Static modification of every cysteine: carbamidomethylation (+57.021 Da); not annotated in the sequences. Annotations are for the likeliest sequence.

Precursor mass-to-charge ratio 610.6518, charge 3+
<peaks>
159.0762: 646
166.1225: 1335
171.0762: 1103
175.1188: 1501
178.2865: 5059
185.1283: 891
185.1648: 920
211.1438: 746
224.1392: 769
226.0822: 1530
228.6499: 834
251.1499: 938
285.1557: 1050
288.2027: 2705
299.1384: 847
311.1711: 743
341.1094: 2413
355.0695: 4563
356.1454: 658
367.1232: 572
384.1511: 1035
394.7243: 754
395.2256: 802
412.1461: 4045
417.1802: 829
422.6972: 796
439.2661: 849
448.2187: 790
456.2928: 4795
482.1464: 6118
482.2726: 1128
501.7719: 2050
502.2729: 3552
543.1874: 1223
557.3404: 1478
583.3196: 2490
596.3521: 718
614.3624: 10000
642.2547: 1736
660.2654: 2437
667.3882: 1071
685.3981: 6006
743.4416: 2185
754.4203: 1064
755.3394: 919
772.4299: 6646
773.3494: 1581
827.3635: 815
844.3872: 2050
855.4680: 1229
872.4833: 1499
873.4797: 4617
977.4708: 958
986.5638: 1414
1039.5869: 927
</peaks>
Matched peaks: 159.0762: internal SA | 175.1188: y1 | 185.1283: internal IA | 211.1438: internal PL | 226.0822: b2-18 | 228.6499: y4(2+) | 341.1094: b3-18 | 412.1461: b4-18 | 417.1802: internal DAMV | 439.2661: y4-17 | 456.2928: y4 | 543.1874: b5-18 | 557.3404: y5 | 596.3521: y6-18 | 614.3624: y6 | 642.2547: b6-18 | 660.2654: b6 | 667.3882: y7-18 | 685.3981: y7 | 754.4203: y8-18 | 755.3394: b7-18 | 772.4299: y8 | 773.3494: b7 | 827.3635: b8-17 | 844.3872: b8 | 855.4680: y9-18 | 873.4797: y9 | 986.5638: y10 | 1039.5869: y11-18
Best match: ENDAMVIALTSAGTPLAR, probability 0.99
PTMs: none; Calculated monoisotopic mass: 1828.9353 Da; Error: -0.9 ppm; Bond coverage: 10 of 17; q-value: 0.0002; Protein: HTH-type transcriptional regulator HexR (hexR, P46118); Location: 200-217; Precursor neutral mass: 1828.934 Da; Order not shown by the fragments: E1-V6, P15-A17

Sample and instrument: The sample originates from Escherichia coli. Sample conditions: run type: fraction series; strain: K12; material: affinity pull-down eluate from cell lysate; genotype: SPA-tagged nusG; treatment: anti-FLAG pull-down, bait NusG; extract: sulfo-SDA crosslinked tryptic peptides, peptide size exclusion fraction; fraction: SEC fraction 08. Proteins were subjected to digestion with trypsin. The experiment used Orbitrap Fusion Lumos as its mass spectrometer.